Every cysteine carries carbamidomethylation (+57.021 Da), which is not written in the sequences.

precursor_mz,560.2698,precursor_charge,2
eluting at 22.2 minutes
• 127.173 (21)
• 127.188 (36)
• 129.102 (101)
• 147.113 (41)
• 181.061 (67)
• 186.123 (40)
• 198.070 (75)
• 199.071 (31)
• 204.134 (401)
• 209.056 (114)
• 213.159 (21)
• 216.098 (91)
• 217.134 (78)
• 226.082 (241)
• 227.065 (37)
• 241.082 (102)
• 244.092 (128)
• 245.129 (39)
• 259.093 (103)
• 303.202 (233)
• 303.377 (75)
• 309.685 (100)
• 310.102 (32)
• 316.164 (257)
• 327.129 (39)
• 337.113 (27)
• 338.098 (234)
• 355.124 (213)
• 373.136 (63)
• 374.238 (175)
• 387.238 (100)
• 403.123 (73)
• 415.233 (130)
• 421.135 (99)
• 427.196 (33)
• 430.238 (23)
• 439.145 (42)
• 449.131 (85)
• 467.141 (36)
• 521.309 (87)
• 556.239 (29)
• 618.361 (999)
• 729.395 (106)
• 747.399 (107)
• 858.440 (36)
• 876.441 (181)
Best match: ENEEPFAVGK (0.99)
Chemical formula: C49H74N12O18 | Calculated mass: 1118.5244 Da | Precursor error: +0.6 ppm | Bonds covered: 8 of 9 | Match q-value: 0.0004 | Cleavage: one end was not made by the enzyme | Residues the ladder does not order: E1-N2
Marked peaks:
• 127.173 (21) = ?
• 127.188 (36) = ?
• 129.102 (101) = y1-H2O
• 147.113 (41) = y1
• 181.061 (67) = ?
• 186.123 (40) = y2-H2O
• 198.070 (75) = ?
• 199.071 (31) = ?
• 204.134 (401) = y2
• 209.056 (114) = ?
• 213.159 (21) = ?
• 216.098 (91) = a2
• 217.134 (78) = PF-CO internal
• 226.082 (241) = b2-H2O
• 227.065 (37) = b2-NH3
• 241.082 (102) = EE-H2O internal
• 244.092 (128) = b2
• 245.129 (39) = PF internal
• 259.093 (103) = EE internal
• 303.202 (233) = y3
• 303.377 (75) = ?
• 309.685 (100) = y6++
• 310.102 (32) = ?
• 316.164 (257) = PFA internal
• 327.129 (39) = ?
• 337.113 (27) = ?
• 338.098 (234) = ?
• 355.124 (213) = b3-H2O
• 373.136 (63) = b3
• 374.238 (175) = y4
• 387.238 (100) = ?
• 403.123 (73) = ?
• 415.233 (130) = PFAV internal
• 421.135 (99) = ?
• 427.196 (33) = ?
• 430.238 (23) = ?
• 439.145 (42) = ?
• 449.131 (85) = ?
• 467.141 (36) = ?
• 521.309 (87) = y5
• 556.239 (29) = ?
• 618.361 (999) = y6
• 729.395 (106) = y7-H2O
• 747.399 (107) = y7
• 858.440 (36) = y8-H2O
• 876.441 (181) = y8

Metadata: Enzyme: trypsin. The fragmentation method was HCD.